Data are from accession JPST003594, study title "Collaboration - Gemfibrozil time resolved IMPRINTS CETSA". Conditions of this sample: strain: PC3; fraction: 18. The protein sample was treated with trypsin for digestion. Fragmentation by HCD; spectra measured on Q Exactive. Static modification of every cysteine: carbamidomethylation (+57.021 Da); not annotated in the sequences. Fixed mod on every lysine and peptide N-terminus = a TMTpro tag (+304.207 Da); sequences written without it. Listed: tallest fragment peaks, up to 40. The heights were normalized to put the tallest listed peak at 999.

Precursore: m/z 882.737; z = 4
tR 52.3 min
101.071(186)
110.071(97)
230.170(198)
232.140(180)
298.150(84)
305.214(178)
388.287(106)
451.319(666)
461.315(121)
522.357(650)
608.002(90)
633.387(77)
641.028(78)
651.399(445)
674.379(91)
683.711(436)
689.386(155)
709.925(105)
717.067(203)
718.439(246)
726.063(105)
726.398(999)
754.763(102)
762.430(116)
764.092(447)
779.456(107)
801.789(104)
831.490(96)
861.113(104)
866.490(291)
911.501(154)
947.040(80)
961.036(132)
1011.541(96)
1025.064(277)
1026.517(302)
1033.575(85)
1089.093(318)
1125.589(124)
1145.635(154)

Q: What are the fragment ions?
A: y1+ +K 451.319, y2+ +A 522.357, y3+ +E 651.399, y4+ +Q 779.456, y5+ +S 866.490, y6+ +C 1026.517, y7+ +V 1125.589, b1+ +R 461.315, b7++ 718.439, b9++ +PE 831.490, b10++ +C 911.501, b10+++ 608.002, b11++ +V 961.036, b11+++ 641.028, b12++ +Q 1025.064, b12+++ 683.711, b13++ +Q 1089.093, b13+++ 726.398, b14++ +L 1145.635, b14+++ 764.092, b15+++ +L 801.789, y3-H2O+ 633.387, y4-NH3+ 762.430, b7-NH3++ 709.925, imm. Q 101.071, intact tag 305.214

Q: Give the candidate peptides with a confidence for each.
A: RPACTLKPECVQQLLVCSQEAK
Reliability: high, 99%